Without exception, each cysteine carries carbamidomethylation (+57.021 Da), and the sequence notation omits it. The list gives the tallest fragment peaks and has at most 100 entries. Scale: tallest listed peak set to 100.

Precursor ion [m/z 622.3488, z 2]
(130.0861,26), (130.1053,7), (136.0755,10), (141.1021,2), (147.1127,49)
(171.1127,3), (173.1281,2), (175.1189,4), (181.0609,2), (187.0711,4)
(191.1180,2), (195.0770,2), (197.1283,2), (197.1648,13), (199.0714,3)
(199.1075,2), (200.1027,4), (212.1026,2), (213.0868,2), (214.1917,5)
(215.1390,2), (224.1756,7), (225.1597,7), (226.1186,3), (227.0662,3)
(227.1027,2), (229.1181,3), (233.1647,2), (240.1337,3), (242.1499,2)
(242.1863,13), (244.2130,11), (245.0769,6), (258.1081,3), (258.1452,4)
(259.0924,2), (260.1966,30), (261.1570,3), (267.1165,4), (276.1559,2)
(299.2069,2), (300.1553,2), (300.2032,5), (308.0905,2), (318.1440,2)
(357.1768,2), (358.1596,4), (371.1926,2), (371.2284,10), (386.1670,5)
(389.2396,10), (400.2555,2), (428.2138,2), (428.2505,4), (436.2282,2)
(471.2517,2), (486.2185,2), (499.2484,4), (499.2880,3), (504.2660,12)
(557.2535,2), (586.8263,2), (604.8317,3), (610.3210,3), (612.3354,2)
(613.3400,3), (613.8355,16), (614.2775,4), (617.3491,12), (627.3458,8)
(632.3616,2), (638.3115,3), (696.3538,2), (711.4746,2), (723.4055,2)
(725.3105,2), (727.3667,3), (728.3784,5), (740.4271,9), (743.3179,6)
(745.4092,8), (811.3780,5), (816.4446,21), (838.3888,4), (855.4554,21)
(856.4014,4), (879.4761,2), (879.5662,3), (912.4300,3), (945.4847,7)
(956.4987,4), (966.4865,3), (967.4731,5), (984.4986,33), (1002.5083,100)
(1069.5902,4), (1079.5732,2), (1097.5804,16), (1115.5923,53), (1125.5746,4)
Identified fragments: 130.0861 -> y1-NH3, 147.1127 -> y1, 214.1917 -> a2, 224.1756 -> b2-H2O, 225.1597 -> b2-NH3, 242.1499 -> int. IQ, 242.1863 -> b2, 258.1081 -> int. QE, 259.0924 -> int. EE, 260.1966 -> y2, 357.1768 -> int. ENI, 371.1926 -> int. IQE, 371.2284 -> y3-H2O, 389.2396 -> y3, 486.2185 -> int. ENIE, 499.2880 -> b4, 613.8355 -> prec-NH3^2, 728.3784 -> y6-NH3, 745.4092 -> y6, 855.4554 -> b7, 956.4987 -> a8, 966.4865 -> b8-H2O, 967.4731 -> b8-NH3, 984.4986 -> b8, 1002.5083 -> y8, 1069.5902 -> a9, 1079.5732 -> b9-H2O, 1097.5804 -> b9, 1115.5923 -> y9
Proposed peptides:
1) KIQENIEEIK (very high, 99%)
Error: +0.9 ppm; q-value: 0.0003; Taxon: Entamoeba histolytica

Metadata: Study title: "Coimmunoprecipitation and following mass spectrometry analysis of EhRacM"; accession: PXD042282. Organism: Entamoeba histolytica HM-1:IMSS. Experimental condition: strain: HM-1:IMSS; material: trophozoites; genotype: HA-EhRacM overexpression; treatment: DSP crosslinking; medium: BIS medium; extract: anti-HA co-immunoprecipitation eluate. Digestion: trypsin. Spectra were acquired on Orbitrap Fusion Lumos.